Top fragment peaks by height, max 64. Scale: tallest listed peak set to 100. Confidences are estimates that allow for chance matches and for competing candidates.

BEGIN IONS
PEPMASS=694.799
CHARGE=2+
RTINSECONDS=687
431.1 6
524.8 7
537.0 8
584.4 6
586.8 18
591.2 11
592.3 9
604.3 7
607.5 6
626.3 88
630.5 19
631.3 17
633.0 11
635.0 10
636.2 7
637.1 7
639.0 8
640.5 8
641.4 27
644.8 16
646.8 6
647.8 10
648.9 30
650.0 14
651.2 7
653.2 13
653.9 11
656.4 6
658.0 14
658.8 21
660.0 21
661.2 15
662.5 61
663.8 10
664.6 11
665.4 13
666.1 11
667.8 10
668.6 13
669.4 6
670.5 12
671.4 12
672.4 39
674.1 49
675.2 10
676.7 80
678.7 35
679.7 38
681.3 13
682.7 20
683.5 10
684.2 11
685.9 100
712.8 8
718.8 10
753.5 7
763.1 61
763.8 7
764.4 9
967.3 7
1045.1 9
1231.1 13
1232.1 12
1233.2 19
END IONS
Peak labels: 626.3 -> y5 | 431.1 -> b2 +[TMT6plex]-NS | 591.2 -> b3 +C[Carbamidomethyl] | 763.1 -> b5 +GD | 967.3 -> b7 +GF | 685.9 -> prec-H2O++
Call: [TMT6plex]-NSC[Carbamidomethyl]GDGFC[Carbamidomethyl]SR (fairly high, 95%)
PTMs: a TMT 6/10/11-plex tag on the N-terminus, carbamidomethylation on C3 and carbamidomethylation on C8
Chemical formula: C51[13C]4H86N17[15N]O20S2
Theoretical neutral mass: 1387.5812 Da
Cleavages seen: 4 of 9
Protein: Fibrillin-2 (FBN2, P35556)
Residues: 117-126
Observed mass: 1387.583 Da
Residues whose order the peaks leave open: N1-S2, G4-D5, G6-F7, C8-R10

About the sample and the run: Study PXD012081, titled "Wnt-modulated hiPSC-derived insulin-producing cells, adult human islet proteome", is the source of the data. Sample: Homo sapiens. The study tests whether modulating Wnt signalling (WNT3A, WNT4, WNT5A, WNT5B, WNT5A plus WNT5B, or the tankyrase inhibitor G007-LK) helps hiPSC-derived stage 7 insulin-producing cells mature toward adult human islets. Cells from three hiPSC lines at stages S6, S7 day 7, S7 day 14 and Wnt-modulated S7 cells, together with pooled adult human islets, were compared by TMT 11-plex global proteomics. Each LC-MS run is one basic-pH fraction of a multiplexed pool, so each run holds all conditions. Experimental condition: run type: fraction series; material: hiPSC-derived pancreatic endocrine cells and adult pancreatic islets (mixed in TMT pool); extract: basic pH reversed-phase peptide fraction. The peptides come from proteins digested with trypsin. Acquisition: CID on Orbitrap Fusion. Fragment tolerance: 0.5 m/z.